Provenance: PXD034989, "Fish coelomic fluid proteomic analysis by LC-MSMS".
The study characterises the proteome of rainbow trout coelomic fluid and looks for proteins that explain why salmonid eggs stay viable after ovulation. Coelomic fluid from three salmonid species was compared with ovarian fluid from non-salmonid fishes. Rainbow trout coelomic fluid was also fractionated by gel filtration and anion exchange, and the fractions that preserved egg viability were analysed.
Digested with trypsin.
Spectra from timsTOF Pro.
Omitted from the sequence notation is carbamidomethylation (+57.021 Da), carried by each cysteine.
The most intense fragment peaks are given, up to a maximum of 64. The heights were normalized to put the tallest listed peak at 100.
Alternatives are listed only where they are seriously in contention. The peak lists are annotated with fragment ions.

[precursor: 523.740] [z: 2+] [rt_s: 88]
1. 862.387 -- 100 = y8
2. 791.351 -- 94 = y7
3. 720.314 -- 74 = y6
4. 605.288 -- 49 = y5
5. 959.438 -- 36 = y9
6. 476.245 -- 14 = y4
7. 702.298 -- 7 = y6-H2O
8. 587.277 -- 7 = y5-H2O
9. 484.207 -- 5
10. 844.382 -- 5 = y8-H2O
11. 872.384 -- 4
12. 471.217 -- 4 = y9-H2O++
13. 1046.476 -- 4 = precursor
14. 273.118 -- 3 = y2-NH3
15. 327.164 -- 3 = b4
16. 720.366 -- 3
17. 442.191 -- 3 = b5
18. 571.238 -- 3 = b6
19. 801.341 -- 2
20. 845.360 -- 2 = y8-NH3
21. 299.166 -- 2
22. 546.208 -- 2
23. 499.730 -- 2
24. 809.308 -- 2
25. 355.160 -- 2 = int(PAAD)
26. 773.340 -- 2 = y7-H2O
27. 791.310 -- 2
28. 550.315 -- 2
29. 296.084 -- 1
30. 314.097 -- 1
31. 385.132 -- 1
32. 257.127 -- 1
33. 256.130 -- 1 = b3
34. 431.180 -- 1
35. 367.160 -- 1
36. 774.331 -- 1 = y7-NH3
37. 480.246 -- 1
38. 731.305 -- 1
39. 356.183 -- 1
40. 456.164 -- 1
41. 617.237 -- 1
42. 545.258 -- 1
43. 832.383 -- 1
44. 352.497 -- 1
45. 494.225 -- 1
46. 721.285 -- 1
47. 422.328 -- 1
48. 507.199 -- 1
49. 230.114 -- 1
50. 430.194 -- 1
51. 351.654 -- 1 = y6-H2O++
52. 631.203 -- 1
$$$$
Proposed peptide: SPAADESVDR (high, 99%)
Molecular formula: C41H67N13O19
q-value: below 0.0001
Neutral mass: 1045.465 Da